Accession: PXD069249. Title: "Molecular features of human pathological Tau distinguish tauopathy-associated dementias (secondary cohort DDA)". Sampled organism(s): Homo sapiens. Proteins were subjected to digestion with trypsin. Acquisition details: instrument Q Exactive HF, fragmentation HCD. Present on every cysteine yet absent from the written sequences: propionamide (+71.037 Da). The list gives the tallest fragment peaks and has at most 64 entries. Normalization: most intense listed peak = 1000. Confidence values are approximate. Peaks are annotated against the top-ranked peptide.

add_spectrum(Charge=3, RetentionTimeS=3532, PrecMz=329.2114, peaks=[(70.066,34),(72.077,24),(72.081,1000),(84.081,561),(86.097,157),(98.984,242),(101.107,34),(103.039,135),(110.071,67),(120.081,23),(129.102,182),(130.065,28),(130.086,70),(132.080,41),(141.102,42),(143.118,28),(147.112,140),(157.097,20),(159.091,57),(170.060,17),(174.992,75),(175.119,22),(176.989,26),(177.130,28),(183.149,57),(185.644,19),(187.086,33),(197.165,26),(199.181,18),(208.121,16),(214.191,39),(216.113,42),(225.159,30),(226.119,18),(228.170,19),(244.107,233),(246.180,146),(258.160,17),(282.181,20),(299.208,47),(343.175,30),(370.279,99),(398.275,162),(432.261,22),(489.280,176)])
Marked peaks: 72.081 = imm(V); 84.081 = imm(K-NH3); 86.097 = imm(L/I); 101.107 = a1; 129.102 = y1-H2O; 130.086 = y1-NH3; 141.102 = b3-H2O 2+; 147.112 = y1; 157.097 = int(GV); 159.091 = imm(W); 208.121 = y3-NH3 2+; 214.191 = a2; 216.113 = int(GW-CO); 225.159 = b2-NH3; 228.170 = y2-H2O; 244.107 = int(GW); 246.180 = y2; 282.181 = b3-NH3; 299.208 = b3; 343.175 = int(VGW); 370.279 = a4; 398.275 = b4; 432.261 = y3; 489.280 = y4
Peptide call: KIGVVGWVK
How sure: secure, 99%
Mass error: +0.3 ppm; Explained intensity: 77%; Bond coverage: 6 of 8; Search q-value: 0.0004; Protein: Acylphosphatase-2 (ACYP2, P14621); Position in protein: 33-41; Protein's organism: Homo sapiens